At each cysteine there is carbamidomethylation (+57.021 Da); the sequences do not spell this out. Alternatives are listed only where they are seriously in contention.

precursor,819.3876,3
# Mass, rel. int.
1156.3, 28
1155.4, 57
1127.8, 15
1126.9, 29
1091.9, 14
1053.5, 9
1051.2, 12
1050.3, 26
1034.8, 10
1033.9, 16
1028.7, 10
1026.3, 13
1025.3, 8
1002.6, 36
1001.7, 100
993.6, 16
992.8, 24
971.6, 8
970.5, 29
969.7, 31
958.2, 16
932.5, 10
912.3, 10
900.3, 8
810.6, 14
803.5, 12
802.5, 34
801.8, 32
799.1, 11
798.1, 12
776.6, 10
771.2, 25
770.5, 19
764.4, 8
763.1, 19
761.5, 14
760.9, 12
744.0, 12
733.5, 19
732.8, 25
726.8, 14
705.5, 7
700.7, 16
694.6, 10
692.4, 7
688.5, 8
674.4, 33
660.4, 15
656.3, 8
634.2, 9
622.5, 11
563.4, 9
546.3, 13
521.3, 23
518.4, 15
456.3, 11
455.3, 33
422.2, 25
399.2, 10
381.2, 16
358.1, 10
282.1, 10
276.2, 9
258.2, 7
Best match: GM[Oxidation]ADQDGLKPTIDKPSEDSPPLE (99%)
Modified residues: oxidation on M2 | Calculated mass: 2455.1425 Da | Precursor mass error: -0.6 ppm | Bonds covered: 13 of 22 | Precursor neutral mass: 2455.141 Da | Specificity: one end was not made by the enzyme
Labelled peaks: 258.2 = b3-18, 276.2 = b3, 358.1 = y3, 455.3 = y4, 456.3 = y4 M+1, 622.5 = b12^2, 634.2 = b6, 705.5 = y13-18^2, 744.0 = b14^2, 763.1 = y14^2, 900.3 = b17^2, 912.3 = y17^2, 932.5 = b9, 958.2 = b18^2, 969.7 = y18^2, 1001.7 = b19^2, 1033.9 = y19^2, 1050.3 = b20^2, 1126.9 = y21^2, 1155.4 = b22^2

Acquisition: Species sampled: Homo sapiens. Experimental condition: material: carotid atherosclerotic plaque tissue; clinical group: carotid atherosclerosis; method: SDS-PAGE in-gel tryptic digest, label-free LC-MS/MS; fraction: gel band 7. Cleavage enzyme: trypsin. How were the ions fragmented? By CID. Expect fragment mass errors of up to 0.5 m/z.